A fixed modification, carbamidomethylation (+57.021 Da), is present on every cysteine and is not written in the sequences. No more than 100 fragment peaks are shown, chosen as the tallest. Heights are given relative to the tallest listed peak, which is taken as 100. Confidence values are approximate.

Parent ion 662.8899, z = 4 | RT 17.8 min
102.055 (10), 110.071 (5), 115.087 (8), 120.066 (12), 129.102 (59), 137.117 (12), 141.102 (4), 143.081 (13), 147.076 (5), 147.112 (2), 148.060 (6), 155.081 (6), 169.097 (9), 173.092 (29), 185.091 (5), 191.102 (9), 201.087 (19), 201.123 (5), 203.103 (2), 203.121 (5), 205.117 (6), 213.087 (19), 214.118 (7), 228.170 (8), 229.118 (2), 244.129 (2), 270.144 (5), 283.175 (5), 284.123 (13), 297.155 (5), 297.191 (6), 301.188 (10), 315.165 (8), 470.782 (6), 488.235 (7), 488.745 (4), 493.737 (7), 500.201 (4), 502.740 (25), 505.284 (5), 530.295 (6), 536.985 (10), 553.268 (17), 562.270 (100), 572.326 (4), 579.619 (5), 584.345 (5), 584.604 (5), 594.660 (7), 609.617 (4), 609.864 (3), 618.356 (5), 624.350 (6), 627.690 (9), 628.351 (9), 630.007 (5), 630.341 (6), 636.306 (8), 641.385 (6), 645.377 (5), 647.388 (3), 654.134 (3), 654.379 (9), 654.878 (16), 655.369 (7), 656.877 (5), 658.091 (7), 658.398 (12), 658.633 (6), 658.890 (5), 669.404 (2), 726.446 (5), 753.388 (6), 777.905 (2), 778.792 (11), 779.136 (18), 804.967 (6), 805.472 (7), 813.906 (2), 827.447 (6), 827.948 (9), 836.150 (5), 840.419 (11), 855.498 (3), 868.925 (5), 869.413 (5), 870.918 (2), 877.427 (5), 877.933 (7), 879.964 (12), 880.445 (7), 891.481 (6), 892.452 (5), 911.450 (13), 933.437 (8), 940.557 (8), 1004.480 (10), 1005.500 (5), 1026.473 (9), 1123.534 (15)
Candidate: AAATPAKKTVTPAKAVTTPGKKGATPGK
ID confidence: fairly confident, 90%
Calculated mass: 2647.5385 Da
Share of listed intensity explained: 24%
Cleavages seen: 11 of 27
From protein: Nucleolin (NCL, P19338)
Species: Homo sapiens
Identified fragments: 115.087: a2+; 129.102: y1-H2O+; 143.081: b2+; 147.112: y1+; 214.118: b3+; 283.175: y3-H2O+; 297.155: b4-H2O+; 301.188: y3+; 315.165: b4+; 470.782: y10++; 530.295: y6+; 536.985: y17+++; 609.617: y25++++; 609.864: y25++++ isotope; 656.877: y14++; 658.398: y7+; 658.633: precursor-NH3++++; 658.890: precursor-NH3++++ isotope; 778.792: y24+++; 804.967: y17++; 805.472: y17++ isotope; 836.150: y26+++; 855.498: y18++; 940.557: y10+

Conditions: Derived from Homo sapiens. The sample: material: cell lysate; method: SILAC, Q Exactive; silac pair: MCF-10A vs MCF-7. The proteins were cleaved with trypsin. Ion dissociation was performed by HCD.